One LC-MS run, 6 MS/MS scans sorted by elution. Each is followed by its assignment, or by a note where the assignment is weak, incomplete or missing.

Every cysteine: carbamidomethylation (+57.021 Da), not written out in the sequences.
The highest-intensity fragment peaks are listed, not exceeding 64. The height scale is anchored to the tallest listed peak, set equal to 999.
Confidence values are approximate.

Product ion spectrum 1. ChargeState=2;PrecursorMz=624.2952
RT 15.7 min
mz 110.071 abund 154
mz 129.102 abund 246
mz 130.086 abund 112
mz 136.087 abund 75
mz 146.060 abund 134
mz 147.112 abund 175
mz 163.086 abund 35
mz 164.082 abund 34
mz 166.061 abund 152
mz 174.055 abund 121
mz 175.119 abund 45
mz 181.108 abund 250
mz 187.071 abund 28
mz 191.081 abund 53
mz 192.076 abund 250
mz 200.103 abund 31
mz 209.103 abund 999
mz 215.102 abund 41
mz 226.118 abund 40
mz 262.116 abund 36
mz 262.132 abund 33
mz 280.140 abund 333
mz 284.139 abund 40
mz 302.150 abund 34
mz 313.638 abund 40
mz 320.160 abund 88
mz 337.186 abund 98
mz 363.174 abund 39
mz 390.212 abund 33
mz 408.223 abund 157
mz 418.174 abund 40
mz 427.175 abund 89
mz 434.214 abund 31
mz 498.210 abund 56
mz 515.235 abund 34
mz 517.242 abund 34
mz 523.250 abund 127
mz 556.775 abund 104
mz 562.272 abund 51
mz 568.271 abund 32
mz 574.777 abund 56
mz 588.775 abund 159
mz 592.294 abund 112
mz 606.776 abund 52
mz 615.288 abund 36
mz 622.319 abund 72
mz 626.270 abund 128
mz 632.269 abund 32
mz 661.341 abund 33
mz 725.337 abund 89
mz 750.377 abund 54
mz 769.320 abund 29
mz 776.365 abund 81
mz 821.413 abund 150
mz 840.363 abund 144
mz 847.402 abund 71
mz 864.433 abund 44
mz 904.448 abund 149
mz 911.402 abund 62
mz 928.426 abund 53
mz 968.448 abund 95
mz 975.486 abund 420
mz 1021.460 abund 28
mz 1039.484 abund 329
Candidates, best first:
* AHAM[+15.9949]AQVDAW[+3.9949]K, 90%
Modifications: oxidation on M4 and oxidation to kynurenine on W10 | Bond coverage: 10 of 10 | Neutral mass: 1246.576 Da | Order not shown by the fragments: none
Fragment matches:
mz,ion
110.071,Imm-H
129.102,y1-H2O
130.086,y1-NH3
147.112,y1
181.108,a2
187.071,internal DA
200.103,internal AQ
209.103,b2
215.102,internal VD
262.116,internal AW[+3.9949]
262.132,b3-H2O
280.140,b3
313.638,b6++
320.160,y2-NH3
337.186,y2
363.174,b7++
390.212,y3-H2O
408.223,y3
418.174,internal AM[+15.9949]AQ
427.175,b4
434.214,b5-CH4SO
498.210,b5
523.250,y4
556.775,y10-CH4SO++
562.272,b6-CH4SO
588.775,y10++
592.294,p-CH4SO++
615.288,p-H2O++
622.319,y5
626.270,b6
661.341,b7-CH4SO
725.337,b7
750.377,y6
776.365,b8-CH4SO
821.413,y7
840.363,b8
847.402,b9-CH4SO
904.448,y8-CH4SO
911.402,b9
968.448,y8
975.486,y9-CH4SO
1039.484,y9

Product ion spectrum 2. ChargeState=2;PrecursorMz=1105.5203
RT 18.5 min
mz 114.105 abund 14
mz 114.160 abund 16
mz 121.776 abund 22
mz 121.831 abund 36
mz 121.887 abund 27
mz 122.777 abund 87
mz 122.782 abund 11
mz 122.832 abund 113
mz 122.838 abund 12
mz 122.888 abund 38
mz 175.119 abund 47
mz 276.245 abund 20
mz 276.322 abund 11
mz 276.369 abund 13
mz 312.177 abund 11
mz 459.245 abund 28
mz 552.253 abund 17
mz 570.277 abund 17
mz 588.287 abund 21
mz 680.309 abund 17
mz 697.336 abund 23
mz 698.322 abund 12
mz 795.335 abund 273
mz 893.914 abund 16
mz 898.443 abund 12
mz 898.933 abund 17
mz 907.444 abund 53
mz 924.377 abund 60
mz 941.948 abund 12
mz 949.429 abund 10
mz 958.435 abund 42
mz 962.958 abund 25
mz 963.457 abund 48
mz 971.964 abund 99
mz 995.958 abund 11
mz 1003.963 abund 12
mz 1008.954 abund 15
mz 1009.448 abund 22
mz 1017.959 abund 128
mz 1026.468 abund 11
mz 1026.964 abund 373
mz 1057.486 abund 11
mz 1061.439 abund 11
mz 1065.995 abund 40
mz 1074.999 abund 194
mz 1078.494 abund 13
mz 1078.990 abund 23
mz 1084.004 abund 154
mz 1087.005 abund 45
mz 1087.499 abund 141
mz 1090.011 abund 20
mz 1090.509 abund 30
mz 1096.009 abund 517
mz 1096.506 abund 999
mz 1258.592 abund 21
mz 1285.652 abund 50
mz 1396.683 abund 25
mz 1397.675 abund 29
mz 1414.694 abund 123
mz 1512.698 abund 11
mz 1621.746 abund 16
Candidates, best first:
* HEERQDEHGFISREFHR with an M+1 precursor, 99%
Modifications: none | Bond coverage: 11 of 16 | Protein match: Alpha-crystallin B chain (CRYAB, P02511) | Protein positions: 104-120 | Neutral mass: 2209.026 Da (M+1 peak) | Order not shown by the fragments: H1-E2, G9-R13
Fragment matches:
mz,ion
175.119,y1
312.177,y2
459.245,y3
552.253,b4
570.277,y4-H2O
588.287,y4
680.309,b5
795.335,b6
898.443,y14-H2O++
898.933,y14-NH3++
907.444,y14++
924.377,b7
949.429,b15++
962.958,y15-H2O++
963.457,y15-NH3++
971.964,y15++
1008.954,b16-H2O++
1009.448,b16-NH3++
1017.959,b16++
1061.439,b8
1096.009,p-H2O++
1096.506,p-NH3++
1285.652,y10
1396.683,y11-H2O
1397.675,y11-NH3
1414.694,y11
1512.698,y12-NH3
1621.746,b13

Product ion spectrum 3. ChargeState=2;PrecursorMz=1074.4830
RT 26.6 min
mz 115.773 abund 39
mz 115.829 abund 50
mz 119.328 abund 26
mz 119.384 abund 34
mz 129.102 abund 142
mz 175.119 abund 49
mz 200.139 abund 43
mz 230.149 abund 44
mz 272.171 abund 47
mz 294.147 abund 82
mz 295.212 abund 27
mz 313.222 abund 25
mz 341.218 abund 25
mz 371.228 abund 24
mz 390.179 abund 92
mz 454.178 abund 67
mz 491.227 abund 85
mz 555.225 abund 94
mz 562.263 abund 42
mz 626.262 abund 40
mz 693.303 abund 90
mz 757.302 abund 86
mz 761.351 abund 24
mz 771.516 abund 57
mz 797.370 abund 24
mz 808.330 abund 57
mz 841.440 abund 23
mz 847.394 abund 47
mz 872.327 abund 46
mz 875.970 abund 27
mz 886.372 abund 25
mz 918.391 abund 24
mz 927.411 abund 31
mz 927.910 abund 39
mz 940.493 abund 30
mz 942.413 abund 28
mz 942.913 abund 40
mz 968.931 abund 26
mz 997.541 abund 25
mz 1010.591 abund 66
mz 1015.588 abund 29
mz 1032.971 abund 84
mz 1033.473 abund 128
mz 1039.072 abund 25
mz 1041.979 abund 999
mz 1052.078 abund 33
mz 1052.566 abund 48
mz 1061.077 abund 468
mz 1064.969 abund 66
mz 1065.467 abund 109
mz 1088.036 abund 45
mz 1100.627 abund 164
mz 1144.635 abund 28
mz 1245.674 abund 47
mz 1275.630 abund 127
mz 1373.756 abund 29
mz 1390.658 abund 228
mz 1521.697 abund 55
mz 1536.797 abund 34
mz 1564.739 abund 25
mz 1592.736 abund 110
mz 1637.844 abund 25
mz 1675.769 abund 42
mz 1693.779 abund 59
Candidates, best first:
* AKLAEQAERYDDMATCM[+15.9949]K with an M+1 precursor, 98%
Modifications: oxidation on M17 | Bond coverage: 10 of 17 | Protein match: 14-3-3 protein theta (YWHAQ, P27348) | Protein positions: 10-27 | Neutral mass: 2146.951 Da (M+1 peak) | Order not shown by the fragments: A1-K2, A4-E8, Y10-D11, M17-K18
Fragment matches:
mz,ion
129.102,y1-H2O
200.139,b2
230.149,y2-CH4SO
294.147,y2
295.212,b3-H2O
313.222,b3
390.179,y3-CH4SO
454.178,y3
491.227,y4-CH4SO
555.225,y4
562.263,y5-CH4SO
626.262,y5
693.303,y6-CH4SO
757.302,y6
761.351,b13++
808.330,y7-CH4SO
841.440,b8
847.394,b15++
872.327,y7
927.411,b16++
927.910,b16++ 13C
997.541,b9
1041.979,p-CH4SO++
1064.969,p-H2O++
1065.467,p-NH3++
1275.630,b11
1390.658,b12
1521.697,b13
1564.739,a14
1592.736,b14
1675.769,b15-H2O
1693.779,b15

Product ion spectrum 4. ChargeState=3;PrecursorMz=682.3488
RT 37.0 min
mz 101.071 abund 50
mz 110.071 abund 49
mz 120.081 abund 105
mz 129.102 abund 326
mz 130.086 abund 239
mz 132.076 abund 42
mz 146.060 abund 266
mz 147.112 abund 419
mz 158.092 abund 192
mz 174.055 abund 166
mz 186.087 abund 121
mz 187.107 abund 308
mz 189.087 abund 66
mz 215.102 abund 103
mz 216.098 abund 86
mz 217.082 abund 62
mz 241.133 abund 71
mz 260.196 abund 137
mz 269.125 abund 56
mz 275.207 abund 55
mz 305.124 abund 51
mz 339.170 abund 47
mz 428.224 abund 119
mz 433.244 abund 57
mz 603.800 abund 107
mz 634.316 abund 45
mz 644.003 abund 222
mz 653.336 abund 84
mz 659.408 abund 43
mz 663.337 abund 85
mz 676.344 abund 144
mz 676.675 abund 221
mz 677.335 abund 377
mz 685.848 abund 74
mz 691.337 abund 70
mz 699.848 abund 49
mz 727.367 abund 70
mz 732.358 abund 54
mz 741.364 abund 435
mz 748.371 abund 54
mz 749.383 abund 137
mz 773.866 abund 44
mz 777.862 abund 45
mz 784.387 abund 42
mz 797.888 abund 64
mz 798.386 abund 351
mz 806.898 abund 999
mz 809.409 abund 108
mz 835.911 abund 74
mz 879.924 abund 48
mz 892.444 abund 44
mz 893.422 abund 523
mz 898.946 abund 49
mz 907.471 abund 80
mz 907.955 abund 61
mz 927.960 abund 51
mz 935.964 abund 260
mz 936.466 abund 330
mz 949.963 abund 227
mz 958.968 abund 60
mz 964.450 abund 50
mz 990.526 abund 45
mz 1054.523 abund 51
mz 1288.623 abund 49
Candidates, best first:
* DVGRPQPGRENFQNW[+3.9949]LK, 90%
Modifications: oxidation to kynurenine on W15 | Bond coverage: 10 of 16 | Protein match: Transgelin-2 (TAGLN2, P37802) | Protein positions: 41-57 | Neutral mass: 2044.025 Da | Order not shown by the fragments: G3-R4, P5-Q6, P7-N11
Fragment matches:
mz,ion
101.071,Imm-Q
120.081,Imm-F
129.102,y1-H2O
130.086,y1-NH3
147.112,y1
187.107,a2
215.102,b2
260.196,y2
305.124,internal NW[+3.9949]
428.224,b4
433.244,y3-NH3
603.800,b11++
644.003,y16+++
653.336,b6
676.344,p-H2O+++
676.675,p-NH3+++
677.335,b12++
732.358,b13-H2O++
741.364,b13++
798.386,b14++
809.409,y13++
893.422,b15++
949.963,b16++

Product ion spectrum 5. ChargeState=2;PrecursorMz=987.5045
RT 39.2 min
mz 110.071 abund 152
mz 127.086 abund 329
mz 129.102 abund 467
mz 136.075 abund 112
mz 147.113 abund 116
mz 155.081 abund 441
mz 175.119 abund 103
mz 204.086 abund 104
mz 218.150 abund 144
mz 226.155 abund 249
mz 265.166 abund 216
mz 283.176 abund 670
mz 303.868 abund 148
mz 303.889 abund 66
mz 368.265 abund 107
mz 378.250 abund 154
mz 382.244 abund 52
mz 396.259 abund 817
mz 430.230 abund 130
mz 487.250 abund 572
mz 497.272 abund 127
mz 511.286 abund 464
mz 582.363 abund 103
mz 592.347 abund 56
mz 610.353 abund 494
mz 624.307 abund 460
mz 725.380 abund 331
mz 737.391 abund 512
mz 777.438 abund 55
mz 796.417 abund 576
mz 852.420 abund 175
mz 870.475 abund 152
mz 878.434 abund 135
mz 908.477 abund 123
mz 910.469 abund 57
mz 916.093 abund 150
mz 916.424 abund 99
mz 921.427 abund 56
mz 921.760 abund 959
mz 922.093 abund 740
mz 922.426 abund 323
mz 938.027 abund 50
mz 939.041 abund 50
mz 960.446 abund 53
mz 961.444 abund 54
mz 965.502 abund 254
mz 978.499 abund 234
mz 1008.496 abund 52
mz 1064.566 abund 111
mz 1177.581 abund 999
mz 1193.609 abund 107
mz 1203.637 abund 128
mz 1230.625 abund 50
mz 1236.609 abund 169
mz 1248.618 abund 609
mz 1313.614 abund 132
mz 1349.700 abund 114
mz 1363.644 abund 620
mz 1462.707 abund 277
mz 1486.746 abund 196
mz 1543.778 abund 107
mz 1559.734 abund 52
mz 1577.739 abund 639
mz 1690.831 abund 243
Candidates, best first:
* GPKIDVDAPDIDIHGPDAK with an M+1 precursor, 99%
Modifications: none | Bond coverage: 15 of 18 | Protein match: Neuroblast differentiation-associated protein AHNAK (AHNAK, Q09666) | Protein positions: 3257-3275 | Neutral mass: 1972.994 Da (M+1 peak) | Order not shown by the fragments: G1-P2, P9-D10, P16-D17
Fragment matches:
mz,ion
110.071,Imm-H
127.086,a2
129.102,y1-H2O
147.113,y1
155.081,b2
218.150,y2
226.155,internal PK
265.166,b3-H2O
283.176,b3
368.265,a4
378.250,b4-H2O
396.259,b4
430.230,y4
487.250,y5
511.286,b5
582.363,a6
592.347,b6-H2O
610.353,b6
624.307,y6
725.380,b7
737.391,y7
796.417,b8
852.420,y8
878.434,b17++
965.502,y9
1008.496,b10
1177.581,y11
1236.609,b12
1248.618,y12
1349.700,b13
1363.644,y13
1462.707,y14
1486.746,b14
1543.778,b15
1559.734,y15-H2O
1577.739,y15
1690.831,y16

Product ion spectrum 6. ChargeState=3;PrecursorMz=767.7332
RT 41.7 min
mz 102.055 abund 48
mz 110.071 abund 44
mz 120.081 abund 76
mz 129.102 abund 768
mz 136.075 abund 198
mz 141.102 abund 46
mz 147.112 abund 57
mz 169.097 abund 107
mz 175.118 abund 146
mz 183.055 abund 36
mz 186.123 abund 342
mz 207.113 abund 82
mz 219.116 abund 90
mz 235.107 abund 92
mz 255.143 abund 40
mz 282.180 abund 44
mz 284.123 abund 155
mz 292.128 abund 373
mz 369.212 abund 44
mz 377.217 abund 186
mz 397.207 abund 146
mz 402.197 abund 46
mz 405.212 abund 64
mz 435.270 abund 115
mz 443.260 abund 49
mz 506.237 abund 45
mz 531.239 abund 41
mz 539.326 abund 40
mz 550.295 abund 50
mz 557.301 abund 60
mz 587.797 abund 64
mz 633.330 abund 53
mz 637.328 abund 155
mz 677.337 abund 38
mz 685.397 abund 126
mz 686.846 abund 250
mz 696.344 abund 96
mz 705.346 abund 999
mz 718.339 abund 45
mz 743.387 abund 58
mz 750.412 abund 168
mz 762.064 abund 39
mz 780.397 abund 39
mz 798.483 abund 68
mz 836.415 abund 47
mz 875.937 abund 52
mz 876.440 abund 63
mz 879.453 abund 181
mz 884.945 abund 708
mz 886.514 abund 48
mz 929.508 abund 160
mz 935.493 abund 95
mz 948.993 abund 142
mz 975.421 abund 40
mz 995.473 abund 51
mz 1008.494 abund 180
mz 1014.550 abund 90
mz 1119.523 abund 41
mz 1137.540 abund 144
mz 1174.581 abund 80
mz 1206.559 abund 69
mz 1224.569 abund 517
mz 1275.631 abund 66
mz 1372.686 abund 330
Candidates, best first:
* YAGLKPGELPTCESLKD[-18.0106]TIAR, 50%
* YAGLKPGELPTCESLKDT[-18.0106]IAR, 35%
The peaks do not settle the modification site.
Protein match: Phosphoglycerate mutase 2 (PGAM2, P15259) | Protein positions: 142-162 | Neutral mass: 2300.178 Da
Fragment matches (first sequence):
mz,ion
102.055,Imm-E
136.075,Imm-Y
175.118,y1
207.113,a2
235.107,b2
284.123,internal PGE
292.128,b3
377.217,a4
397.207,internal PGEL
405.212,b4
443.260,y8++
557.301,y5
587.797,y10++
685.397,y6
686.846,y12++
743.387,y13++
762.064,p-NH3+++
798.483,y7
836.415,y15++
875.937,y16-H2O++
876.440,y16-NH3++
884.945,y16++
929.508,b9
948.993,y17++
1014.550,y9
1174.581,y10
1275.631,y11
1372.686,y12

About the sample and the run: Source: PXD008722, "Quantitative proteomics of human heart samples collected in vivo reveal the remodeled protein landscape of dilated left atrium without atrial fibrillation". Source organism: Homo sapiens. Tissue homogenized, TCA precipitated, reduced/alkylated, Lys-C/trypsin in-solution digest, C18 SepPak desalting, high-pH reversed-phase prefractionation into 12 fractions; nano-LC C18 1 h gradient, Q Exactive HF, positive ESI, data-dependent Top12 HCD. The sample: material: right atrium biopsy; clinical group: mitral valve regurgitation; fraction: 12. The protease used was trypsin. The spectra were recorded with HCD fragmentation.